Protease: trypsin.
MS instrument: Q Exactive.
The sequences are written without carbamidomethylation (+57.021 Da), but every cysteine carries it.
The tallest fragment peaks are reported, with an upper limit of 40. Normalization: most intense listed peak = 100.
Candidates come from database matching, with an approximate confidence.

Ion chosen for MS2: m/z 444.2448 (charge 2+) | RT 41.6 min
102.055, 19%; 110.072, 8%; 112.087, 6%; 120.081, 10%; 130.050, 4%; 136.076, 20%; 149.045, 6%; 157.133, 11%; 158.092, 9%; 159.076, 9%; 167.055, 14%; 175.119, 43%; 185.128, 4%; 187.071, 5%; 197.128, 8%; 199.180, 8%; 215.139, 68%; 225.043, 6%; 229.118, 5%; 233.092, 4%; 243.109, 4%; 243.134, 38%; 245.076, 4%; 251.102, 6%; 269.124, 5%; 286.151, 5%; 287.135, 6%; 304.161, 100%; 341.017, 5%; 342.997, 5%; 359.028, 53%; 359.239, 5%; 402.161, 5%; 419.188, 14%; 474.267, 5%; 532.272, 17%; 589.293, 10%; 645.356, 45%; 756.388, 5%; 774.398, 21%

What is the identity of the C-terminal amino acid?
R, that is, arginine.

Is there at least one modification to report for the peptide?
None to report.

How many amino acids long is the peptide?
7 residues in total.

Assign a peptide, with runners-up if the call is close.
  LELLDER - very high

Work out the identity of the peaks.
* 102.06 = E immonium
* 112.09 = R-NH3 immonium
* 158.09 = y(1)-NH3
* 175.12 = y(1)
* 215.14 = a(2)
* 229.12 = int(LD)
* 243.13 = b(2)
* 245.08 = int(DE)
* 286.15 = y(2)-H2O
* 287.14 = y(2)-NH3
* 304.16 = y(2)
* 402.16 = y(3)-NH3
* 419.19 = y(3)
* 532.27 = y(4)
* 645.36 = y(5)
* 756.39 = y(6)-H2O
* 774.40 = y(6)

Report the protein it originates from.
FHA domain containing protein (Synpcc7942_2050, Q31LI9), residues 300 to 306 (shared; other genes: 1).

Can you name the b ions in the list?
b2.